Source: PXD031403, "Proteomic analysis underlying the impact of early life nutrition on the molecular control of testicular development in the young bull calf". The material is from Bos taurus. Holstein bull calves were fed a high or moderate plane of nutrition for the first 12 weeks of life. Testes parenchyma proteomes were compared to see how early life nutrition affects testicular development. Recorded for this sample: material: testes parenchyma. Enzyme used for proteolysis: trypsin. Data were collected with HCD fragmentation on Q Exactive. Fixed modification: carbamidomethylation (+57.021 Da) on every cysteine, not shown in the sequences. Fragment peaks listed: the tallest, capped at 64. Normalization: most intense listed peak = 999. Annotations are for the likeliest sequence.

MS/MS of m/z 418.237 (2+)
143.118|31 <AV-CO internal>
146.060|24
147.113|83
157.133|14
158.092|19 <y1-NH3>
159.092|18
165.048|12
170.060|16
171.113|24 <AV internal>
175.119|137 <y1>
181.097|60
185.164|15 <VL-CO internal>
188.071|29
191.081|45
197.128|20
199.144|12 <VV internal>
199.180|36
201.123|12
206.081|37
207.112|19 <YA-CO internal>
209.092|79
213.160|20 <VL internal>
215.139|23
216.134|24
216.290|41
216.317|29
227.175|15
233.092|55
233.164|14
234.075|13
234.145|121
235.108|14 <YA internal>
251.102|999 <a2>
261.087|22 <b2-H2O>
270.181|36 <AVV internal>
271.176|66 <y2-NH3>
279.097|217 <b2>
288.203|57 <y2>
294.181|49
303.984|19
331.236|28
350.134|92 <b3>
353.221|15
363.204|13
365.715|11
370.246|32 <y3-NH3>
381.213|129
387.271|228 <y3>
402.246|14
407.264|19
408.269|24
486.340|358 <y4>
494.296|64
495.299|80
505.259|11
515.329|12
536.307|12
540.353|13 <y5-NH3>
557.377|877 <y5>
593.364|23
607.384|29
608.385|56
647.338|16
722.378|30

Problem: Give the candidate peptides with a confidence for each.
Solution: DYAVVLR (0.99)

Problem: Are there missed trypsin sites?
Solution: Count: 0.

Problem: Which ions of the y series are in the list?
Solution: y1, y2, y3, y4 and y5.

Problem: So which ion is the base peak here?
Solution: For m/z 251.102, the assignment is a2: the first 2 residues (DY), charge 1+, minus CO.

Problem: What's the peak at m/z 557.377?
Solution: The identity of the m/z 557.377 peak is y5: the last 5 residues (AVVLR), charge 1+.